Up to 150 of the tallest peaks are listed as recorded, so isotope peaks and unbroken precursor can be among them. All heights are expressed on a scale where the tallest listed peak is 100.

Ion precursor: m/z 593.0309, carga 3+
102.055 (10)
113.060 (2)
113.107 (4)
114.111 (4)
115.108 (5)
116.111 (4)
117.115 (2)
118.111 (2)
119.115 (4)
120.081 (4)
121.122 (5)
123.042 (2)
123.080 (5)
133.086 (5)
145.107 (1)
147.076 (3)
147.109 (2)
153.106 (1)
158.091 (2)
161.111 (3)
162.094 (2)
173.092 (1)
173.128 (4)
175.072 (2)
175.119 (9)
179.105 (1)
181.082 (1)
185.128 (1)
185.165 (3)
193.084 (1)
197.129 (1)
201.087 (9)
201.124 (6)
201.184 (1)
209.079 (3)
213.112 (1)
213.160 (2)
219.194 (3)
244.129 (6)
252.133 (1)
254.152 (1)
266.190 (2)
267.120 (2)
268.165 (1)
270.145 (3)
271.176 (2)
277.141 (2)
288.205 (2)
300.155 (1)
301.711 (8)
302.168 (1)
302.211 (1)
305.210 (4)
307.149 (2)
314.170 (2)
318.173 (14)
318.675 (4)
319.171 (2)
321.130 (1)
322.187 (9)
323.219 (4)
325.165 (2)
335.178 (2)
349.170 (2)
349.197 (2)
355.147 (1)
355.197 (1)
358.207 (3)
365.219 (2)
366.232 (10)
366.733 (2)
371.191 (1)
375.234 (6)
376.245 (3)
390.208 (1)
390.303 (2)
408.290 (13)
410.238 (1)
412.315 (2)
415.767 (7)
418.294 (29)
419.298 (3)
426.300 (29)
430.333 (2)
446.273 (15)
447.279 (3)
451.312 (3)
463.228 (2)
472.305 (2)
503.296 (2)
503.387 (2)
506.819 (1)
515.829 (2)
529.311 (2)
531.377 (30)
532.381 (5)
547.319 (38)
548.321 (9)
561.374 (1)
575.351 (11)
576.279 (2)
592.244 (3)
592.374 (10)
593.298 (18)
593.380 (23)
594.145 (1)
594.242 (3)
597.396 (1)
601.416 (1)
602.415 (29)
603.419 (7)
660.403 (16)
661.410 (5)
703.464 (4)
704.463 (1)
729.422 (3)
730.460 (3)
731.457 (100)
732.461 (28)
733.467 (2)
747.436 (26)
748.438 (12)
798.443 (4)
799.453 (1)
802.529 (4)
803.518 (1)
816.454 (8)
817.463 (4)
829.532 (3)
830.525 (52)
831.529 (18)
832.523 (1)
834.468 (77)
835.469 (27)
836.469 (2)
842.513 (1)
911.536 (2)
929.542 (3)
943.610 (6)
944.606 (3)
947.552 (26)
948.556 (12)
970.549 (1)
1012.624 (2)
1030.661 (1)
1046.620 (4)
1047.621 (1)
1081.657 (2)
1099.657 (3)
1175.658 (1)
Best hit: (itraq8)-LIAQ(deam)VISSLTASLR (confident, 99%)
Elemental formula: C72[13C]7H141N20[15N]O24; Mass error: +2.5 ppm; Share of listed intensity explained: 71%; Bonds covered: 13 of 13; Source protein: Tubulin alpha chain (Q5G916); Position in protein: 230-243; Order not fixed by the main ion series: none
What each peak is: [(113.107, "reporter ion"), (114.111, "reporter ion"), (115.108, "reporter ion"), (116.111, "reporter ion"), (117.115, "reporter ion"), (118.111, "reporter ion"), (119.115, "reporter ion"), (121.122, "reporter ion"), (147.076, "SS-CO internal"), (158.091, "y1-NH3"), (173.092, "TA internal"), (173.128, "IS-CO internal"), (175.072, "SS internal"), (175.119, "y1"), (185.128, "IA internal"), (185.165, "VI-CO internal"), (201.087, "AQ(deam) internal"), (201.124, "IS internal"), (213.160, "VI internal"), (271.176, "y2-NH3"), (288.205, "y2"), (300.155, "AQ(deam)V internal"), (302.168, "SLT internal"), (305.210, "tag ion"), (314.170, "IAQ(deam) internal"), (322.187, "y6-NH3++"), (358.207, "y3-NH3"), (365.219, "y7-H2O++"), (375.234, "y3"), (390.303, "a1"), (418.294, "b1"), (419.298, "b1 isotope"), (446.273, "y4"), (447.279, "y4 isotope"), (503.387, "a2"), (529.311, "y5-H2O"), (531.377, "b2"), (532.381, "b2 isotope"), (547.319, "y5"), (548.321, "y5 isotope"), (602.415, "b3"), (603.419, "b3 isotope"), (660.403, "y6"), (661.410, "y6 isotope"), (703.464, "a4"), (704.463, "a4 isotope"), (729.422, "y7-H2O"), (731.457, "b4"), (732.461, "b4 isotope"), (733.467, "b4 2nd isotope"), (747.436, "y7"), (748.438, "y7 isotope"), (802.529, "a5"), (816.454, "y8-H2O"), (817.463, "y8-H2O isotope"), (830.525, "b5"), (831.529, "b5 isotope"), (834.468, "y8"), (835.469, "y8 isotope"), (836.469, "y8 2nd isotope"), (929.542, "y9-H2O"), (943.610, "b6"), (944.606, "b6 isotope"), (947.552, "y9"), (948.556, "y9 isotope"), (1012.624, "b7-H2O"), (1046.620, "y10"), (1047.621, "y10 isotope"), (1099.657, "b8-H2O"), (1175.658, "y11")]

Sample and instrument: The sample is from Phaeodactylum tricornutum. Proteins were proteolysed with trypsin. Spectra from LTQ Orbitrap Velos.